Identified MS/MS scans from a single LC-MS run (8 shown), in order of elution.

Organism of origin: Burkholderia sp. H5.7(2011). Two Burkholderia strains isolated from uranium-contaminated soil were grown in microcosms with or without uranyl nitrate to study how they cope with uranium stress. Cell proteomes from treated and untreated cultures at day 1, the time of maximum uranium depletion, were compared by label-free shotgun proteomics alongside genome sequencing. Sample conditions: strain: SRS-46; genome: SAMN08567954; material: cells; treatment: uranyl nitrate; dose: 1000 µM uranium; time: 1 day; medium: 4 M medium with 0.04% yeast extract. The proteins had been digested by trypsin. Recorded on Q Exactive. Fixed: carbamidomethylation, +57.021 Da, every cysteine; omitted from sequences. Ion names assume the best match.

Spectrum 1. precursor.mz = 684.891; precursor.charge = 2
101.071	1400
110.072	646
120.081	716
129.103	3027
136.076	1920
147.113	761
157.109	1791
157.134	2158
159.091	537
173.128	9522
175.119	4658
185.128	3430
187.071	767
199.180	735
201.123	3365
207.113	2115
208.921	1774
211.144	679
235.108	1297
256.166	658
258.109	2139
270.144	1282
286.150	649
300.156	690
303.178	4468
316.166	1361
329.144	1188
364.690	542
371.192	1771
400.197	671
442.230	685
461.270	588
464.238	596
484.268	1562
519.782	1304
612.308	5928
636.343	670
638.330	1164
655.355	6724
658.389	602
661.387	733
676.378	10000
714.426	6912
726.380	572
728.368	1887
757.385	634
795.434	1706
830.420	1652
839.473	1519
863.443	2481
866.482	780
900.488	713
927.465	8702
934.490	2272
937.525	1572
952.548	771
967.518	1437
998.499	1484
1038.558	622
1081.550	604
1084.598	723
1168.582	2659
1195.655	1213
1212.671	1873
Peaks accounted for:
imm(Q): 101.071
y1-H2O: 157.109
y1: 175.119
int. ALA: 256.166
int. ADA: 258.109
y2-NH3: 286.150
int. LAD: 300.156
y2: 303.178
int. ALAD: 371.192
y3-NH3: 400.197
y8-NH3++: 442.230
b6-NH3: 638.330
b6: 655.355
prec-NH3++: 676.378
y6: 714.426
b7: 726.380
b8: 839.473
y8: 900.488
b9: 952.548
y10: 1084.598
y11-NH3: 1195.655
y11: 1212.671
Best match: RQALADALLNQR 99%
Chemical formula: C57H101N21O18
Order taken from the database: A3-L4, A5-D6

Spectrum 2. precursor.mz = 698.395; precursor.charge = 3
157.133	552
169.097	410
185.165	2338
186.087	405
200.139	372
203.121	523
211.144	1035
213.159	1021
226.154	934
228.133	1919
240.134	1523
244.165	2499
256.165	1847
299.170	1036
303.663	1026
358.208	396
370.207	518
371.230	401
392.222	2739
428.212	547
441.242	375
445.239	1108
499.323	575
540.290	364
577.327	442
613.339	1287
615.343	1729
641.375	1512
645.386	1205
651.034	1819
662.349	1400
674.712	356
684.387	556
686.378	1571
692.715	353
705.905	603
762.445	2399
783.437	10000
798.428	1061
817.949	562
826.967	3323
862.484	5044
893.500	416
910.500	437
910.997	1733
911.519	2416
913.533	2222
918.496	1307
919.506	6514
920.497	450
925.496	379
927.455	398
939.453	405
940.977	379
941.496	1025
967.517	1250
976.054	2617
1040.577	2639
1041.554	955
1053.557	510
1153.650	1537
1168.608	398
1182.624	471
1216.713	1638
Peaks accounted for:
int. PA: 169.097
int. NA: 186.087
int. LN-CO: 200.139
y2-H2O: 226.154
int. LN: 228.133
y2: 244.165
b3: 256.165
y6-H2O++: 299.170
y3: 358.208
b4: 370.207
int. LEK: 371.230
y8++: 392.222
y4-NH3: 428.212
b5: 441.242
y4: 445.239
int. KIEK: 499.323
y11++: 577.327
y17+++: 613.339
y6: 615.343
y12++: 641.375
y18+++: 651.034
y19+++: 674.712
y7: 686.378
prec-NH3+++: 692.715
y13++: 705.905
y14++: 762.445
y8: 783.437
y15-H2O++: 817.949
y15++: 826.967
y16++: 862.484
y17-H2O++: 910.500
y17-NH3++: 910.997
y9: 911.519
y17++: 919.506
b18++: 925.496
y18-NH3++: 967.517
y18++: 976.054
y10: 1040.577
y11: 1153.650
b11: 1182.624
Best match: AALNAELEKIEKPAGISNPK 99%
Chemical formula: C92H157N25O30
Order taken from the database: G15-I16, P19-K20

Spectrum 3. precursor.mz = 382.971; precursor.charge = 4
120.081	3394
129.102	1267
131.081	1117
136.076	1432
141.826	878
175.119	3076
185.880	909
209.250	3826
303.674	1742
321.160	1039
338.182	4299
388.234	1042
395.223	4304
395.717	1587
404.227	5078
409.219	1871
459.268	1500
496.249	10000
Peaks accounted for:
b2-H2O++: 120.081
imm(Y): 136.076
y1: 175.119
y2: 338.182
b7-H2O++: 395.223
b7-NH3++: 395.717
b7++: 404.227
y3: 409.219
y4: 496.249
Best match: KQVHVQSLISAYR 90%
Chemical formula: C68H113N21O19
Order taken from the database: K1-S7

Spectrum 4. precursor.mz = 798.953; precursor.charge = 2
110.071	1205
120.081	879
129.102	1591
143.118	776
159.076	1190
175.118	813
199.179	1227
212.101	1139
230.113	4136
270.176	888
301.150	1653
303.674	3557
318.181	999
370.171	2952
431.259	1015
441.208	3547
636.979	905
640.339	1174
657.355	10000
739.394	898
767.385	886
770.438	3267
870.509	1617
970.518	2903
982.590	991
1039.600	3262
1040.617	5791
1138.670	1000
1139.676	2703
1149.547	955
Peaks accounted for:
y1-H2O: 129.102
b2: 159.076
b3-H2O: 212.101
b3: 230.113
b4: 301.150
b5-H2O: 370.171
y4: 431.259
b6-H2O: 441.208
y6: 657.355
y7: 770.438
y9: 982.590
y11: 1138.670
Best match: TGAASAVGLVLPELNGK 99%
Chemical formula: C70H121N19O23
Order taken from the database: T1-G2, S5-A6, V7-G8, L9-V10, P12-E13, L14-K17

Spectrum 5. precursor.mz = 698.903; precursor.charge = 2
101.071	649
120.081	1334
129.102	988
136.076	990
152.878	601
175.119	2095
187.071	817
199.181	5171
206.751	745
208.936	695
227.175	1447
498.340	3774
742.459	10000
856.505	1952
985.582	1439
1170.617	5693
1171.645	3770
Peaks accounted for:
imm(Q): 101.071
imm(F): 120.081
y1: 175.119
int. GE: 187.071
a2: 199.181
b2: 227.175
y4: 498.340
y6: 742.459
y7: 856.505
y10: 1170.617
Best match: LLGEQNPFPLIR 90%
Chemical formula: C65H105N17O17
Order taken from the database: G3-Q5, P7-F8, P9-I11

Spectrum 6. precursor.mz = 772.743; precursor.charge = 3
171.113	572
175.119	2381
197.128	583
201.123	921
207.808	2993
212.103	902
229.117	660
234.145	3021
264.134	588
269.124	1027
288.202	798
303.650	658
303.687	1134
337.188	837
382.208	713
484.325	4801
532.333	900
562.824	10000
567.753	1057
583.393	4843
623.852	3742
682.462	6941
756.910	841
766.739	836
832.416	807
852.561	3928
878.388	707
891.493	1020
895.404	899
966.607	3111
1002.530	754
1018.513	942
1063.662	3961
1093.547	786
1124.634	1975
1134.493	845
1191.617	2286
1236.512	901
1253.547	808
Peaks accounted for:
int. GL: 171.113
y1: 175.119
int. VP: 197.128
int. PN: 212.103
a2: 264.134
int. PNG: 269.124
y2: 288.202
int. PNGL: 382.208
y4: 484.325
y10++: 532.333
b10-H2O++: 567.753
y5: 583.393
y6: 682.462
prec-H2O+++: 766.739
y8: 852.561
b7-NH3: 878.388
b7: 895.404
y9: 966.607
y10: 1063.662
b10-H2O: 1134.493
b11-NH3: 1236.512
b11: 1253.547
Best match: QYYHVGFAADTPNGLVVPVIR 90%
Chemical formula: C108H162N28O29
Order taken from the database: Q1-F7, A8-T11, G14-L15, P18-V19

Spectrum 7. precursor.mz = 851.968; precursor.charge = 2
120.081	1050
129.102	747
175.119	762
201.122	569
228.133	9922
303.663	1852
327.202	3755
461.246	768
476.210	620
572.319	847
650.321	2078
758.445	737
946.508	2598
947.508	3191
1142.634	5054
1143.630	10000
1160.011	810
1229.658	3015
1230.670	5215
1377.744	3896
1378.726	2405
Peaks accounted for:
imm(F): 120.081
y1: 175.119
b2: 228.133
b3: 327.202
y4: 461.246
y7: 758.445
y9: 946.508
y11: 1142.634
y12: 1229.658
Best match: LNVFSPVGMALLGTQR 99%
Chemical formula: C76H127N21O21S
Order taken from the database: L1-N2, P6-V7, G8-M9, A10-L12, G13-Q15

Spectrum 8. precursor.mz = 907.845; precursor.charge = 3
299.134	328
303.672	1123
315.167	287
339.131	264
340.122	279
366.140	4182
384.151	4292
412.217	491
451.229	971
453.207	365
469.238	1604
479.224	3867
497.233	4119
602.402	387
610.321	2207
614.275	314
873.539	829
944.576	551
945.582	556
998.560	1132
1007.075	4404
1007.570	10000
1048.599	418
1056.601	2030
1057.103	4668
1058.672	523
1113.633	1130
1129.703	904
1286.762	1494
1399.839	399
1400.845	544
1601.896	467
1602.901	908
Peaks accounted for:
int. PSN: 299.134
int. SNL: 315.167
b4-H2O: 366.140
b4: 384.151
int. PSNL: 412.217
a5: 469.238
b5-H2O: 479.224
b5: 497.233
y5: 602.402
b6: 610.321
int. PSNLSD: 614.275
y8: 873.539
y9: 944.576
y9 isotope: 945.582
y20-NH3++: 998.560
y20++: 1007.075
y20++ isotope: 1007.570
y21++: 1056.601
y21++ isotope: 1057.103
y13: 1286.762
y14: 1399.839
y14 isotope: 1400.845
y16: 1601.896
Best match: [-17.0265]-QGNTLIVPSNLSDLGTAIASALSIVKR 90%
Chemical formula: C119H205N33O39
Order taken from the database: Q1-T4, P8-L11, S12-D13, G15-I18, S20-L22, S23-R27